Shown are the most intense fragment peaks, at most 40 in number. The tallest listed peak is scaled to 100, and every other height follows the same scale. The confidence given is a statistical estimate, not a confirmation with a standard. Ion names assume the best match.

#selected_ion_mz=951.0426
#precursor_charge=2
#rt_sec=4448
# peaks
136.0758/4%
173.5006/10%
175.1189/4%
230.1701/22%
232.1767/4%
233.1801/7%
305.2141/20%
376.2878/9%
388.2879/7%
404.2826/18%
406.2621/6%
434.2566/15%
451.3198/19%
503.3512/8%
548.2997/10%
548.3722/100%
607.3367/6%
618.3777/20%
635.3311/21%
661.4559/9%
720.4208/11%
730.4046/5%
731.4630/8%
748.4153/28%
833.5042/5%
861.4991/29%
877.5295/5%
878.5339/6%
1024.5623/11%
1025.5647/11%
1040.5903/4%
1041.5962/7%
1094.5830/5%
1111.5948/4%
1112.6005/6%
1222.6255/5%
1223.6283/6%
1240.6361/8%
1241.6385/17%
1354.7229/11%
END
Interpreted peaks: 451.32 (y1 +K(+304.21)), 548.37 (y2 +P), 661.46 (y3 +I), 877.53 (y5 +SE), 1040.59 (y6 +Y), 434.26 (b1 +(+304.21)-E), 548.30 (b2 +N), 635.33 (b3 +S), 748.42 (b4 +L), 861.50 (b5 +L), 1024.56 (b6 +Y), 1111.59 (b7 +S), 1240.64 (b8 +E), 730.40 (b4-H2O), 1222.63 (b8-H2O), 406.26 (a1), 607.34 (a3), 720.42 (a4), 833.50 (a5), 136.08 (imm. Y), 305.21 (cleaved tag), 878.53 (y5 M+1), 1025.56 (b6 M+1), 1223.63 (b8-H2O M+1)
Interpretation: (+304.21)-ENSLLYSEIPK(+304.21) (secure)
Mods: a TMTpro tag on the N-terminus and a TMTpro tag on K11
Molecular formula: C74[13C]14H143N15[15N]4O26
Monoisotopic mass: 1900.0803 Da
Bond coverage: 10 of 10
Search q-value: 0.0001
From protein: dipeptidyl-peptidase IV (Dpp9, A0A8I6GBE0)
Protein's organism: Rattus norvegicus
Neutral mass: 1900.071 Da
Residues whose order the peaks leave open: none

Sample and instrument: Species of origin: Rattus norvegicus. Recorded for this sample: material: whole brain. The proteins were cleaved with trypsin. Fragment spectra were generated by HCD and measured on Orbitrap Fusion.